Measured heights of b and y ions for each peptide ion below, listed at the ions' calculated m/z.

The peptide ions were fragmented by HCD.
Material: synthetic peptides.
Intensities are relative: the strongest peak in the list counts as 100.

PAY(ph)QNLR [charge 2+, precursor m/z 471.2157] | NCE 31
169.097	19	b2
175.119	15	y1
288.203	6	y2
402.246	8	y3
412.127	8	b3
422.689	5	y6^2+
530.305	14	y4
540.185	3	b4
654.228	7	b5
767.312	2	b6
773.334	54	y5
844.371	100	y6

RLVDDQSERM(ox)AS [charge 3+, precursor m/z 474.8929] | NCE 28
106.050	40	y1
177.087	11	y2
242.648	3	b4^2+
270.192	20	b2
300.161	10	b5^2+
324.122	2	y3
348.653	9	y6^2+
364.190	6	b6^2+
369.261	60	b3
407.706	7	b7^2+
412.682	3	y7^2+
480.223	26	y4
484.288	74	b4
550.278	22	b9^2+
599.315	100	b5
609.266	43	y5
623.796	55	b10^2+
659.314	54	b11^2+
696.298	84	y6
727.373	29	b6
814.405	4	b7
824.357	2	y7

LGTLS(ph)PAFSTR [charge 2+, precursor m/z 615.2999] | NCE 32
171.113	18	b2
175.119	15	y1
272.160	17	b3
339.682	9	y6^2+
363.199	14	y3
510.267	30	y4
581.304	16	y5
678.357	100	y6
845.355	14	y7
958.439	4	y8
1116.509	4	y10